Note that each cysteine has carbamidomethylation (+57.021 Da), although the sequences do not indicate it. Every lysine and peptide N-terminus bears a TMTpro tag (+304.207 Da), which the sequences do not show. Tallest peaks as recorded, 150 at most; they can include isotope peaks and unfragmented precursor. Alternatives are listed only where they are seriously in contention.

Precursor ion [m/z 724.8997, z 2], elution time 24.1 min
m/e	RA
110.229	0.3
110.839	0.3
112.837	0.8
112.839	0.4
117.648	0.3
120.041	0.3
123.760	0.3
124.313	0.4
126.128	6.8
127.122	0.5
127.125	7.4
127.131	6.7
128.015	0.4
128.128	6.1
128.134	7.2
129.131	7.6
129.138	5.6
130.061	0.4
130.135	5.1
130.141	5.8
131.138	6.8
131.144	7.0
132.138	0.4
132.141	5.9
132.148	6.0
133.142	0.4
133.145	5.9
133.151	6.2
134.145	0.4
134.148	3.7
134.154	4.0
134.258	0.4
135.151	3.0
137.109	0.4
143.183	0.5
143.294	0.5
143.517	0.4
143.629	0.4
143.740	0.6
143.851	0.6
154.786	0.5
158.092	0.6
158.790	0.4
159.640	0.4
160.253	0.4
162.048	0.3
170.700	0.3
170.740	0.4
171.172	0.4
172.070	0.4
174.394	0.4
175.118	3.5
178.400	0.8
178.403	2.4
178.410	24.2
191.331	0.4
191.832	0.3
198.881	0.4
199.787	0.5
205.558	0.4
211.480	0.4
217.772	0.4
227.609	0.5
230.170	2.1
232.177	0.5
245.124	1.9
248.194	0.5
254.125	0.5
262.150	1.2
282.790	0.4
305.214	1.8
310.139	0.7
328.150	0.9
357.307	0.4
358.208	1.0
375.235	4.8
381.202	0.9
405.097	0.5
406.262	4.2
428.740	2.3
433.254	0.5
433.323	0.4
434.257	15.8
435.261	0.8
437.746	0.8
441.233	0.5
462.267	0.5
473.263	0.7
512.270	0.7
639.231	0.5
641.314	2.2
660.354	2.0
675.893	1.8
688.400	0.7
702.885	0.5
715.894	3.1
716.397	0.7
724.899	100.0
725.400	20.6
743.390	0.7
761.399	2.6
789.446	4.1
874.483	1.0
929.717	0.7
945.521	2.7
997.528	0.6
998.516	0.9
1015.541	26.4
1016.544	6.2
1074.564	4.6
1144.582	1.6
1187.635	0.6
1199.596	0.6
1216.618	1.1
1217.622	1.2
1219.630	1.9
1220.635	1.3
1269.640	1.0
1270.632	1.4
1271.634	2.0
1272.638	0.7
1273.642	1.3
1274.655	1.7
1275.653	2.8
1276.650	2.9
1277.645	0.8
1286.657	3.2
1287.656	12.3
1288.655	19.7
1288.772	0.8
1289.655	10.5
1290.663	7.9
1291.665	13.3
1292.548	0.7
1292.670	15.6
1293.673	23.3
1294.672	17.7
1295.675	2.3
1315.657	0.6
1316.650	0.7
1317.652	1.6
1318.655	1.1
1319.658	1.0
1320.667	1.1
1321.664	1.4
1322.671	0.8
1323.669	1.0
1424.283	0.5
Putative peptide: EPETLAEISR (99%)
PTMs: only the fixed ones
Elemental formula: C56[13C]7H106N14[15N]2O22
Monoisotopic mass: 1447.7843 Da
Precursor error: +0.4 ppm
Intensity explained: 60%
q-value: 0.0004
Organism: Homo sapiens
Residues the ladder does not order: P2-E3
Fragment annotation: 126.128 [reporter ion]; 127.122 [reporter ion]; 127.125 [reporter ion]; 127.131 [reporter ion]; 128.128 [reporter ion]; 128.134 [reporter ion]; 129.131 [reporter ion]; 129.138 [reporter ion]; 130.135 [reporter ion]; 130.141 [reporter ion]; 131.138 [reporter ion]; 131.144 [reporter ion]; 132.138 [reporter ion]; 132.141 [reporter ion]; 132.148 [reporter ion]; 133.142 [reporter ion]; 133.145 [reporter ion]; 133.151 [reporter ion]; 134.145 [reporter ion]; 134.148 [reporter ion]; 134.154 [reporter ion]; 135.151 [reporter ion]; 158.092 [y1-NH3]; 175.118 [y1]; 245.124 [y2-NH3]; 262.150 [y2]; 305.214 [intact tag]; 310.139 [int(PET-H2O)]; 328.150 [int(PET)]; 358.208 [y3-NH3]; 375.235 [y3]; 406.262 [a1]; 434.257 [b1]; 435.261 [b1 M+1]; 441.233 [int(PETL)]; 512.270 [int(PETLA)]; 641.314 [int(PETLAE)]; 660.354 [b3]; 688.400 [y6]; 715.894 [precursor-H2O++]; 716.397 [precursor-H2O++ M+1]; 724.899 [precursor++]; 725.400 [precursor++ M+1]; 743.390 [b4-H2O]; 761.399 [b4]; 789.446 [y7]; 874.483 [b5]; 945.521 [b6]; 997.528 [y9-H2O]; 998.516 [y9-NH3]; 1015.541 [y9]; 1016.544 [y9 M+1]; 1074.564 [b7]

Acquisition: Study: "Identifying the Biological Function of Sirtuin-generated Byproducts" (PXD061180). The sample derives from Homo sapiens. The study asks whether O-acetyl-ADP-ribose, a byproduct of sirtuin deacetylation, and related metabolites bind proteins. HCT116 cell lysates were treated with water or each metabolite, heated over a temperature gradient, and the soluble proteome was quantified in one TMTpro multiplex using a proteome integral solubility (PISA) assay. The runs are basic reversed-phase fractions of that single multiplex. Experimental condition: strain: HCT116; material: cell lysate; extract: soluble fraction after 48-58 °C heat gradient; multiplexed treatments: water control, O-acetyl-ADP-ribose, ADP-ribose, nicotinamide, NAD, AMP (1 mM each). Digested with trypsin. Acquired on Orbitrap Fusion Lumos with HCD.